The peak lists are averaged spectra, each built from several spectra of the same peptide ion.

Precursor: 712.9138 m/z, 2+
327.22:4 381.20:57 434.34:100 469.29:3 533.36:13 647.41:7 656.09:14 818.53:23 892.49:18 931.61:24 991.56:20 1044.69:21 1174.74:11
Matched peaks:
- 434.34: y4
- 533.36: y5 +V
- 818.53: y8 +GDI
- 931.61: y9 +I
- 1044.69: y10 +I
- 656.09: y12++ +HE
- 381.20: b3 +NHE
- 892.49: b8
- 991.56: b9 +V
- 647.41: b6-NH3
Peptide call: NHEIIGDIVPL[Label:13C(6)]AK
Match confidence: 99%
Formula: C58[13C]6H107N17O19 | Matched intensity: 94% | From protein: Imidazole glycerol phosphate synthase subunit HisF (hisF, P60664)

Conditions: Source species: Escherichia coli. Frag. method: HCD. Fragment tolerance: 0.5 m/z.